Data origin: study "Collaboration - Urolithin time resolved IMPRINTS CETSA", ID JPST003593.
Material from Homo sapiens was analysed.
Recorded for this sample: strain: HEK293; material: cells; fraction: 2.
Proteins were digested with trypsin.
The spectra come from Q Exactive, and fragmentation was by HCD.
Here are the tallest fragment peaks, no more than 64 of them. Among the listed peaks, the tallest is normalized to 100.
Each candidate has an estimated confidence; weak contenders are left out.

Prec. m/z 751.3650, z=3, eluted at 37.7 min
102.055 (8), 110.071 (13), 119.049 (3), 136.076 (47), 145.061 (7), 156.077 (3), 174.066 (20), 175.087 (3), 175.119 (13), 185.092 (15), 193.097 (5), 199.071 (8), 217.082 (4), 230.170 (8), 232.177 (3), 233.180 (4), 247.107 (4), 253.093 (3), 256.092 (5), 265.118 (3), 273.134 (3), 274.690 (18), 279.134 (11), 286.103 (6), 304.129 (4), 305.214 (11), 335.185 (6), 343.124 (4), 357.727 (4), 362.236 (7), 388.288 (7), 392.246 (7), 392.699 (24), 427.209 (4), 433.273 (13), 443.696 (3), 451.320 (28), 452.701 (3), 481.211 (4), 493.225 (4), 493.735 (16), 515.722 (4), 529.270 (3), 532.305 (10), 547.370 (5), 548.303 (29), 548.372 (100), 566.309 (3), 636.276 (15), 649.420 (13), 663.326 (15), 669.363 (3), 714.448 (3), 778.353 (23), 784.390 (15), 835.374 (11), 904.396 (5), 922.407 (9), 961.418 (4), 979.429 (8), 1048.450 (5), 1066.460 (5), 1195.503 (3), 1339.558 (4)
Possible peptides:
* (tmtpro)-GADN(deam)DGSGSESGYTTPK(tmtpro) [0.99]
Modifications: a TMTpro tag on the N-terminus, deamidation on N4 and a TMTpro tag on K17; Chemical formula: C81[13C]14H148N20[15N]4O38; Theoretical neutral mass: 2251.0737 Da; Error: -0.3 ppm; Intensity explained: 60%; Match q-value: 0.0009; Protein's organism: Homo sapiens
Annotation: 548.372 y(2); 136.076 immonium Y; 548.303 b(3); 451.320 y(1); 778.353 b(5); 274.690 y(2)^2; 663.326 b(4); 649.420 y(3); 433.273 b(2); 305.214 tag ion; 835.374 b(6); 922.407 b(7); 979.429 b(8); 199.071 internal SE-18; 102.055 immonium E; 145.061 internal GS; 362.236 b(1); 904.396 b(7)-18; 1048.450 b(9)-18; 1066.460 b(9); 217.082 internal SE; 247.107 internal YT-18; 1339.558 b(12); 961.418 b(8)-18; 1195.503 b(10); 265.118 internal YT